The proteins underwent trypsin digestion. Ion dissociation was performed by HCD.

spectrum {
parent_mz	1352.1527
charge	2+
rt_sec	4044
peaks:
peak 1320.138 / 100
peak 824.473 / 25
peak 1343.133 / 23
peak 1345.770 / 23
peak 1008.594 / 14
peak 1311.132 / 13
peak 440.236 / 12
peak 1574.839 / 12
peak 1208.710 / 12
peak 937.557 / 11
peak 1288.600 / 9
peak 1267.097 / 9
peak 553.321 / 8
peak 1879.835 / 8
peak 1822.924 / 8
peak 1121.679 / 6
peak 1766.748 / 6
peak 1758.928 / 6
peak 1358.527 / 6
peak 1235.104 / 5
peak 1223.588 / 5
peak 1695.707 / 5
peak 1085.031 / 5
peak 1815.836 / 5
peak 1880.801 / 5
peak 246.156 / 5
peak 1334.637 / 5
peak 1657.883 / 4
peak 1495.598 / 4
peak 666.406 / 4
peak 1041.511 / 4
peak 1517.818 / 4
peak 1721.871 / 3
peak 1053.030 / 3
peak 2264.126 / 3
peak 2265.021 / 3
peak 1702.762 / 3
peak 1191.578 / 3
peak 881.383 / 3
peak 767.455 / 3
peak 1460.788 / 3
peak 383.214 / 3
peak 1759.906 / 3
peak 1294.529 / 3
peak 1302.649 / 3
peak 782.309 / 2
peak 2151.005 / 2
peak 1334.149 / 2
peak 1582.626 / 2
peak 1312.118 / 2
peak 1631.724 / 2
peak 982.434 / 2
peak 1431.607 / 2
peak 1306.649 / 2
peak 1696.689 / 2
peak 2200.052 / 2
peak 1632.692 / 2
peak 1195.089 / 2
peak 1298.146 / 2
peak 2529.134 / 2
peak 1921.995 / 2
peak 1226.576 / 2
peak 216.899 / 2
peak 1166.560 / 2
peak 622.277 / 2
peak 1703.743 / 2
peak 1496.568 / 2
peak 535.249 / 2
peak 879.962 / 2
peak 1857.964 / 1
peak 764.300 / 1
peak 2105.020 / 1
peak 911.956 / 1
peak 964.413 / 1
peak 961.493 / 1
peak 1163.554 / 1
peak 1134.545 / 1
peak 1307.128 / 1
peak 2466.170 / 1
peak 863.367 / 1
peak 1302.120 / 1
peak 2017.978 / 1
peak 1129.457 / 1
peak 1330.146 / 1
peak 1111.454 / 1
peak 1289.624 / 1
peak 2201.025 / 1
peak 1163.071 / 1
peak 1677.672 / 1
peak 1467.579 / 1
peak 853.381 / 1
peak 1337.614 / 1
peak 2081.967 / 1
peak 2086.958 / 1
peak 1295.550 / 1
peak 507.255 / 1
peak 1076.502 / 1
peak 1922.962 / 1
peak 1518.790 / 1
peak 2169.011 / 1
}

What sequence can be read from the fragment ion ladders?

A precursor at m/z 1352.1527 with charge 2+ means a neutral mass of 2702.291 Da.

y-ion series, C-terminus onward, starting at 19.018 (water plus a proton):
y2 246.156: +227.138 = a mass that would fit A + R, or L/I + N, or Q + V
y3 383.214: +137.058 = H
y4 440.236: +57.022 = G
y5 553.321: +113.085 = L/I
y6 666.406: +113.085 = L/I
y7 767.455: +101.049 = T
y8 824.473: +57.018 = G
y9 937.557: +113.084 = L/I
y10 1008.594: +71.037 = A
y11 1121.679: +113.085 = L/I
y12 1208.710: +87.031 = S
y13 1345.770: +137.060 = H
y14 1460.788: +115.018 = D
y15 1517.818: +57.030 = G
y16 1574.839: +57.021 = G
y17 1721.871: +147.032 = M(+15.99)
y18 1822.924: +101.053 = T
y19 1921.995: +99.071 = V
Last y ion to whole peptide (MH+): 781.30 = a gap, not read here

The b ladder begins at 1.007 (a proton) and is read from the N-terminus:
b? 535.249: +534.242 = a gap, not read here
b? 622.277: +87.028 = S
b? 782.309: +160.032 = C(+57.02)
b? 881.383: +99.074 = V
b? 982.434: +101.051 = T
b? 1129.457: +147.023 = M(+15.99)
b? 1358.527: +229.070 = a mass that would fit D + N
b? 1495.598: +137.071 = H
b? 1582.626: +87.028 = S
b? 1695.707: +113.081 = L/I
b? 1766.748: +71.041 = A
b? 1879.835: +113.087 = L/I
b? 2151.005: +271.170 = a gap, not read here

These steps get as far as [gap 534.242]SC[Carbamidomethyl]VTM[Oxidation]GGDHSLALGTLLGH[gap 227.138], leaving the gaps open. L stands for leucine or isoleucine, which have the same mass.

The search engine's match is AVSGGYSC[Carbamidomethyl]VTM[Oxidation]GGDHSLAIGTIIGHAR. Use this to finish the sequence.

534.242: AVSGGY, 534.244 by calculation
227.138: AR, 227.138 by calculation
Whole peptide: calculated 2702.290 Da, measured 2702.291.

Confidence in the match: very high
Explained peaks:
  246.156 y2
  383.214 y3
  440.236 y4
  507.255 a6
  535.249 b6
  553.321 y5
  622.277 b7
  666.406 y6
  764.300 b8-H2O
  767.455 y7
  782.309 b8
  824.473 y8
  853.381 a9
  863.367 b9-H2O
  879.962 y18-CH4SO^2
  881.383 b9
  911.956 y18^2
  937.557 y9
  961.493 y19^2
  964.413 b10-H2O
  982.434 b10
  1008.594 y10
  1041.511 y20^2
  1053.030 y21-CH4SO^2
  1085.031 y21^2
  1111.454 b11-H2O
  1121.679 y11
  1129.457 b11
  1166.560 y22^2
  1191.578 y24-CH4SO^2
  1208.710 y12
  1223.588 y24^2
  1235.104 y25-CH4SO^2
  1267.097 y25^2
  1294.529 b14-CH4SO
  1343.133 precursor-H2O^2
  1345.770 y13
  1358.527 b14
  1460.788 y14
  1495.598 b15
  1517.818 y15
  1574.839 y16
  1582.626 b16
  1657.883 y17-CH4SO
  1695.707 b17
  1721.871 y17
  1758.928 y18-CH4SO
  1766.748 b18
  1815.836 b19-CH4SO
  1822.924 y18
  1879.835 b19
  1921.995 y19
  2151.005 b22